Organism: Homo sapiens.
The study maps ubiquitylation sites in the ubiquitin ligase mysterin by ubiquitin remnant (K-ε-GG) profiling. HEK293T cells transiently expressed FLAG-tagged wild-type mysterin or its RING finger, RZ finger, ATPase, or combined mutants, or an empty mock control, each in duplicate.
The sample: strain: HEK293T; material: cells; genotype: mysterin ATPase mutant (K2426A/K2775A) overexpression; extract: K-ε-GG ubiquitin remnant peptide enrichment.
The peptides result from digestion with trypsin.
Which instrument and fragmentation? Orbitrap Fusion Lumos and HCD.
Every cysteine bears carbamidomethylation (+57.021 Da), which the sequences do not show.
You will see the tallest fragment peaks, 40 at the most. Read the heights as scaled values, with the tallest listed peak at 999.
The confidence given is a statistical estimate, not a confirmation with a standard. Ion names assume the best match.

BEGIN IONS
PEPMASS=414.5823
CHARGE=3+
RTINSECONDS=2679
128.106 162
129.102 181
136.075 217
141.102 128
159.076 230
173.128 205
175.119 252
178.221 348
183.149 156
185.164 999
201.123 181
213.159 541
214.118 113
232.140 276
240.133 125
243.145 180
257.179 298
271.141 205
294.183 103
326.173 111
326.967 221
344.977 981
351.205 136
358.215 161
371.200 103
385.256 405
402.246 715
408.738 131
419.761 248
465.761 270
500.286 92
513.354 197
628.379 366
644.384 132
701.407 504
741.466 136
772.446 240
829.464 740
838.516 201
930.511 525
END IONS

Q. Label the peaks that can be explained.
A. a2 (185.164) | y8 (829.464) | y4 (402.246) | b2 (213.159) | y9 (930.511) | y6 (701.407) | y2 (232.140) | y9++ (465.761) | y1 (175.119) | y7 (772.446) | TG internal (159.076) | VT-CO internal (173.128) | VT internal (201.123) | y6++ (351.205) | y5 (644.384)

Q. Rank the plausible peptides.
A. VLVTGAGK[+114.0429]GIGR (firm)

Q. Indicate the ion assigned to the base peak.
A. Peak at m/z 185.164, assigned a2: the first 2 residues (VL), charge 1+, minus CO.

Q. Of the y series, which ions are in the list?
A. y1, y2, y4, y5, y6, y7, y8 and y9.

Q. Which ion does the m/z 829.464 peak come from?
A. The peak at m/z 829.464 comes from y8, that is, the last 8 residues (GAGKGIGR), charge 1+.

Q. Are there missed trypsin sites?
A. The peptide contains none.